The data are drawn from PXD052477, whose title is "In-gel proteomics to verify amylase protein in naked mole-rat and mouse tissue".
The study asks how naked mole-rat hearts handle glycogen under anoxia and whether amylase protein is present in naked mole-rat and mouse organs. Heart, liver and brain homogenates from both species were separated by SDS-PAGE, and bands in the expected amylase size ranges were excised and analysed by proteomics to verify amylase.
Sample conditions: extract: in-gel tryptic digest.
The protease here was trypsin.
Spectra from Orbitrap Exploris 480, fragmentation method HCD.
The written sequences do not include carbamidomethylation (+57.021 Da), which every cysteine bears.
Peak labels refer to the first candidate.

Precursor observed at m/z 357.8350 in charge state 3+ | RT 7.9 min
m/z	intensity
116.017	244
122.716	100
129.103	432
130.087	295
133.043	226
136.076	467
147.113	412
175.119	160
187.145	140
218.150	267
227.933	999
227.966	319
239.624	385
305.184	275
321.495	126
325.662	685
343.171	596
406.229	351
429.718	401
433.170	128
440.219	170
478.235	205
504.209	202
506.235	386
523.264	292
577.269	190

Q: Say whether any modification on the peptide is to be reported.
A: Nope.

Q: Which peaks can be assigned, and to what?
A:
- 147.113: y(1)
- 218.150: y(2)
- 305.184: y(3)
- 406.229: y(4)
- 343.171: b(3)
- 506.235: b(4)
- 129.103: y(1)-18
- 130.087: y(1)-17
- 133.043: Imm-C(cam)
- 136.076: Imm-Y

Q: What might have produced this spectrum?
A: ARDYCTSAK
Reliability: almost certain